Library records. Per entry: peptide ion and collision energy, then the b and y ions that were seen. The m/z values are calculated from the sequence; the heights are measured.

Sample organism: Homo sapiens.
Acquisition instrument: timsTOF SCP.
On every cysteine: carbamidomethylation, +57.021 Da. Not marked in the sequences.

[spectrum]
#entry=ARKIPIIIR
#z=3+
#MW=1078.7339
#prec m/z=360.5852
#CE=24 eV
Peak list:
m_z = 356.240 | abundance = 0.258 | annotation = b3
m_z = 401.287 | abundance = 1.000 | annotation = y3
m_z = 469.325 | abundance = 0.121 | annotation = b4
m_z = 514.371 | abundance = 0.462 | annotation = y4
m_z = 611.424 | abundance = 0.575 | annotation = y5
m_z = 679.461 | abundance = 0.183 | annotation = b6

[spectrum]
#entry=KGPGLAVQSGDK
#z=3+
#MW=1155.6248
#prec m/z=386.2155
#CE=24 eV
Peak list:
m_z = 267.630 | abundance = 0.524 | annotation = y5++
m_z = 340.198 | abundance = 1.000 | annotation = b4
m_z = 406.193 | abundance = 0.529 | annotation = y4
m_z = 453.282 | abundance = 0.251 | annotation = b5
m_z = 524.319 | abundance = 0.390 | annotation = b6
m_z = 534.252 | abundance = 0.369 | annotation = y5
m_z = 623.388 | abundance = 0.235 | annotation = b7
m_z = 633.320 | abundance = 0.695 | annotation = y6
m_z = 704.357 | abundance = 0.342 | annotation = y7

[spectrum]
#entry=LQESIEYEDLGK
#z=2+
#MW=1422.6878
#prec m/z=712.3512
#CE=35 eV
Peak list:
m_z = 242.150 | abundance = 0.972 | annotation = b2
m_z = 317.218 | abundance = 0.483 | annotation = y3
m_z = 371.193 | abundance = 0.289 | annotation = b3
m_z = 432.245 | abundance = 0.822 | annotation = y4
m_z = 458.225 | abundance = 0.406 | annotation = b4
m_z = 561.288 | abundance = 1.000 | annotation = y5
m_z = 571.309 | abundance = 0.056 | annotation = b5
m_z = 700.351 | abundance = 0.222 | annotation = b6
m_z = 724.351 | abundance = 0.522 | annotation = y6
m_z = 853.394 | abundance = 0.050 | annotation = y7
m_z = 966.478 | abundance = 0.283 | annotation = y8
m_z = 1053.510 | abundance = 0.433 | annotation = y9
m_z = 1182.552 | abundance = 0.328 | annotation = y10